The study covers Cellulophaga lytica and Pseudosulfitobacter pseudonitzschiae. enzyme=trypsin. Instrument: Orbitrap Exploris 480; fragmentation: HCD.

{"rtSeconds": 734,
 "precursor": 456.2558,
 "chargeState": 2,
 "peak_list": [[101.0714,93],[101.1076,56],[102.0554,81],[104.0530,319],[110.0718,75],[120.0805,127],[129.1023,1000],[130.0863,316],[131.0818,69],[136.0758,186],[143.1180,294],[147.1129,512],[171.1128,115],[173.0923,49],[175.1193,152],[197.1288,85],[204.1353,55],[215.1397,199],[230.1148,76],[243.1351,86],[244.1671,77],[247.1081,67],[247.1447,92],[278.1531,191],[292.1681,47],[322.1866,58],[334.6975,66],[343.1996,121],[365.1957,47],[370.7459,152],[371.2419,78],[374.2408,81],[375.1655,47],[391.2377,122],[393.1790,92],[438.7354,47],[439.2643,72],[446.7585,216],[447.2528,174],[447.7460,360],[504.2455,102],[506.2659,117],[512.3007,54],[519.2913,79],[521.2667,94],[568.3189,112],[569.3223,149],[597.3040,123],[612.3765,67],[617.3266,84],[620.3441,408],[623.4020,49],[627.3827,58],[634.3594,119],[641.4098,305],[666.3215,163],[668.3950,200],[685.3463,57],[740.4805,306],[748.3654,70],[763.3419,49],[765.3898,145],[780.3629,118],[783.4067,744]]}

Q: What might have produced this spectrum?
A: KYTQLMK, 99%

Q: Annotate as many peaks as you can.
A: immonium Q = 101.0714, a1 = 101.1076, immonium M = 104.0530, y1-H2O = 129.1023, y1-NH3 = 130.0863, immonium Y = 136.0758, y1 = 147.1129, int(TQ) = 230.1148, y2 = 278.1531, b2 = 292.1681, int(TQL) = 343.1996, int(YTQ-H2O) = 375.1655, y3 = 391.2377, int(YTQ) = 393.1790, prec-H2O++ = 447.2528, prec-NH3++ = 447.7460, b4-NH3 = 504.2455, y4 = 519.2913, b4 = 521.2667, b5-NH3 = 617.3266, y5 = 620.3441, b5 = 634.3594, b6-NH3 = 748.3654, b6 = 765.3898, y6 = 783.4067

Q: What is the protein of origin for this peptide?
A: DUF4252 domain-containing protein (Celly_0148, F0RG23, Cellulophaga lytica), residues 101 to 107.

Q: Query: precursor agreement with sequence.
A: Calculated m/z: 456.2546; error: +2.7 ppm.